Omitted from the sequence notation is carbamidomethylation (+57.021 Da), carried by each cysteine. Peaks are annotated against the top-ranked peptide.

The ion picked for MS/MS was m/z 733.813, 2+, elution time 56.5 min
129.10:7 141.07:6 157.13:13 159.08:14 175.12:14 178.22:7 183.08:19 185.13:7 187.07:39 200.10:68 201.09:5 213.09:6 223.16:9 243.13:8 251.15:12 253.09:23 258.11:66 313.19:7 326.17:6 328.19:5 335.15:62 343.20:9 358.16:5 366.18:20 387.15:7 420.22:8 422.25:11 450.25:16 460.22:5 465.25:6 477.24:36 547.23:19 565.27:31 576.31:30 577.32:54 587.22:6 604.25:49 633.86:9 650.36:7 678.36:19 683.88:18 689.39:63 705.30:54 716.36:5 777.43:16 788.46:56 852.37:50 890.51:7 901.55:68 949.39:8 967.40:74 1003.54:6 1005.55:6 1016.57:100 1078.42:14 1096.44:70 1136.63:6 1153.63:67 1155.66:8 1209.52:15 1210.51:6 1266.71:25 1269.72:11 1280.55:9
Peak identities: 175.12 y1; 335.15 y2; 547.23 y4; 604.25 y5; 705.30 y6; 852.37 y7; 967.40 y8; 1096.44 y9; 1209.52 y10; 1280.55 y11; 187.07 b2; 258.11 b3; 587.22 y5-NH3; 949.39 y8-H2O; 1078.42 y9-H2O; 159.08 a2; 358.16 LED internal
Assignment: GEALEDFTGPDCR, probability 0.99
Molecular formula: C60H91N17O24S
Bond coverage: 10 of 12
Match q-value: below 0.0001
From protein: Transport and Golgi organization protein 1 homolog (MIA3, Q5JRA6)
Protein positions: 50-62
Stretches of unproven order: G1-E2, P10-D11

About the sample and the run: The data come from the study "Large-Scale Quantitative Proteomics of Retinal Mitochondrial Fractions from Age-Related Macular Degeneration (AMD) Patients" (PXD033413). The analysed material came from Homo sapiens. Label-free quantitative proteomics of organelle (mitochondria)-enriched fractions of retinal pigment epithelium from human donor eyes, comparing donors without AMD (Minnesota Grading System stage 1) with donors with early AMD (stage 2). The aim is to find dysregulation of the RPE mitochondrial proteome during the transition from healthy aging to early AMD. The sample: material: retinal pigment epithelium, organelle-enriched fraction; clinical group: no AMD (Minnesota Grading System stage 1). For digestion, trypsin was used. Run on Orbitrap Fusion Lumos.